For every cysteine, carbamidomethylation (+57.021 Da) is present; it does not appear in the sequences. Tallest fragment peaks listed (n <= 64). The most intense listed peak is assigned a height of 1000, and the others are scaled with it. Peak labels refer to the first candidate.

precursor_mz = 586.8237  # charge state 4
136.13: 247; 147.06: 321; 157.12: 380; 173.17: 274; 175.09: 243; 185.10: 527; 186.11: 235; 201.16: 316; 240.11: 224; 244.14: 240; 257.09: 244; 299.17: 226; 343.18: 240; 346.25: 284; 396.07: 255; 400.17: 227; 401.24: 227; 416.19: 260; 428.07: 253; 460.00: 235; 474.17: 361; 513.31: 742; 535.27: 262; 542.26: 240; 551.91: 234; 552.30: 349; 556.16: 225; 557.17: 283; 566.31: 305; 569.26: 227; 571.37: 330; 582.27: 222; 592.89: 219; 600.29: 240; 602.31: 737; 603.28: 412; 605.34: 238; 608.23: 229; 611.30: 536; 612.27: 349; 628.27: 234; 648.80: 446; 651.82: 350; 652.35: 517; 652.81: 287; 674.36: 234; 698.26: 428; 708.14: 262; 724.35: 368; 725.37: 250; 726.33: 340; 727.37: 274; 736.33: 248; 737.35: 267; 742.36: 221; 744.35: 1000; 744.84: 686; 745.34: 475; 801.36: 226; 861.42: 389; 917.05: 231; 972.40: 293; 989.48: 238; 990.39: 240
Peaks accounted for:
147.06  y1
346.25  y4
474.17  y5
611.30  y6
724.35  y7
861.42  y8
989.48  y9
551.91  y10++
652.35  y12++
744.84  y14++
185.10  b2
513.31  b6
600.29  b7
742.36  b16++
726.33  b9-H2O
157.12  a2
257.09  y3-H2O or b6++
Proposed peptide: IAVTGASGSLGQSLLQHLHQAGAK
Probability: 99%
Other candidates: none in contention
Modified residues: none; Chemical formula: C101H170N32O32; Calculated monoisotopic mass: 2343.2659 Da; Precursor error: -0.1 ppm; Cleavages seen: 13 of 23; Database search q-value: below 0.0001; Protein match: Bifunctional sterol desaturase/short chain dehydrogenase (Tery_1743, Q114S1); Protein's organism: Trichodesmium erythraeum; Observed mass: 2343.266 Da

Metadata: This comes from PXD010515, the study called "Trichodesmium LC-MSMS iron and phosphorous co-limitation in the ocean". Species sampled: Trichodesmium erythraeum IMS101. The sample: strain: IMS101. For digestion, trypsin was used. The data come from Orbitrap Fusion. Low-resolution MS/MS; allow 0.5 m/z on fragment masses.